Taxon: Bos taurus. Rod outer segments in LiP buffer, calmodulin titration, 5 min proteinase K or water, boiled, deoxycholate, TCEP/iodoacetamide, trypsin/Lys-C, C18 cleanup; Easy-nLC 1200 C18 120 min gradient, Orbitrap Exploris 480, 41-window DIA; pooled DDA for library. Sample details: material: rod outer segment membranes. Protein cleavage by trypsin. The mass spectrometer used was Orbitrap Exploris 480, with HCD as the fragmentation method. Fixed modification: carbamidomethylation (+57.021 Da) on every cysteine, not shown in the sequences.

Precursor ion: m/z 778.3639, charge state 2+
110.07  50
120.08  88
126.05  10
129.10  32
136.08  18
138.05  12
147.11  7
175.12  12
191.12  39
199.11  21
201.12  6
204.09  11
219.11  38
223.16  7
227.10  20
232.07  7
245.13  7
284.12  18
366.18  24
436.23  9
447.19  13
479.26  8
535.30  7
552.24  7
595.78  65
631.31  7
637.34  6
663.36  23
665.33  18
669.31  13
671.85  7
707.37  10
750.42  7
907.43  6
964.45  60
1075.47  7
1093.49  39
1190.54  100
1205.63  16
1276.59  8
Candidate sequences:
#1 AFFPEGEDQVNFR (very high)
Modifications: none
Theoretical neutral mass: 1554.7103 Da
Explained intensity: 69%
Cleavages seen: 9 of 12
Protein match: Calcineurin B homologous protein 1 (CHP1, Q3SYS6)
Position in protein: 69-81
Organism: Bos taurus
Order not fixed by the main ion series: A1-F2, E7-D8, N11-F12
Peak identities: 175.12 -> y1; 436.23 -> y3; 535.30 -> y4; 663.36 -> y5; 907.43 -> y7; 964.45 -> y8; 1093.49 -> y9; 1190.54 -> y10; 595.78 -> y10^2; 669.31 -> y11^2; 219.11 -> b2; 366.18 -> b3; 1075.47 -> y9-18; 191.12 -> a2; 199.11 -> internal PE-28; 227.10 -> internal PE; 245.13 -> internal FP; 284.12 -> internal PEG; 120.08 -> imm F